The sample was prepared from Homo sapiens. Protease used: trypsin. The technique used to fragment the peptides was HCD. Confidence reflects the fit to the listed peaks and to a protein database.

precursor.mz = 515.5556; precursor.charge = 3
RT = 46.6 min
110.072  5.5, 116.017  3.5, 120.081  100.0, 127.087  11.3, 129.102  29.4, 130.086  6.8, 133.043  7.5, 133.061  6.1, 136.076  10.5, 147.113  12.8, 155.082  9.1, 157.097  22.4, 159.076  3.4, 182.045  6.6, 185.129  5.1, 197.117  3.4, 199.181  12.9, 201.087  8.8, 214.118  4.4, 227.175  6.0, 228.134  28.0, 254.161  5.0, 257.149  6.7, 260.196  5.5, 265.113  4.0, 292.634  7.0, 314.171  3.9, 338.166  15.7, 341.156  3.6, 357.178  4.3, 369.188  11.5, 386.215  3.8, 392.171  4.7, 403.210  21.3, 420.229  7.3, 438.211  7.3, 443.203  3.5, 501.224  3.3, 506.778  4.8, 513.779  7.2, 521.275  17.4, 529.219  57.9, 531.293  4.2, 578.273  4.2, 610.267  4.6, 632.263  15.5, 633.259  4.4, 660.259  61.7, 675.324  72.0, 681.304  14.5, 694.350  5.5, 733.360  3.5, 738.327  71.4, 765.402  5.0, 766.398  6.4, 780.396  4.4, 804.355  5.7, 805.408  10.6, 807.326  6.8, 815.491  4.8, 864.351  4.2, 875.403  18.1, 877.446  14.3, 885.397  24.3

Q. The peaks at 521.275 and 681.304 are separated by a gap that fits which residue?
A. Gap 160.029: cysteine (C) with carbamidomethylation, residue mass 160.031.

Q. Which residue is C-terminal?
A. Lysine, written K.

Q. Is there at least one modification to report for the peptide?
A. Yes, record carbamidomethylation on C4, carbamidomethylation on C8 and carbamidomethylation on C10.

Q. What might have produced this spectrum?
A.
* RPDC(cam)MFGC(cam)TC(cam)LK [0.99]

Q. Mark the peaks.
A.
ion	m/z
y1	147.113
y2	260.196
y3	420.229
y4	521.275
y5	681.304
y5²⁺	341.156
y6	738.327
y7	885.397
y7²⁺	443.203
b2	254.161
b3	369.188
b4	529.219
b4²⁺	265.113
b5	660.259
b6	807.326
b7	864.351
y1-H2O	129.102
y1-NH3	130.086
a4	501.224
a5	632.263
imm(F)	120.081
imm(C(cam))	133.043

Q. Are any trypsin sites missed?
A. No missed cleavages.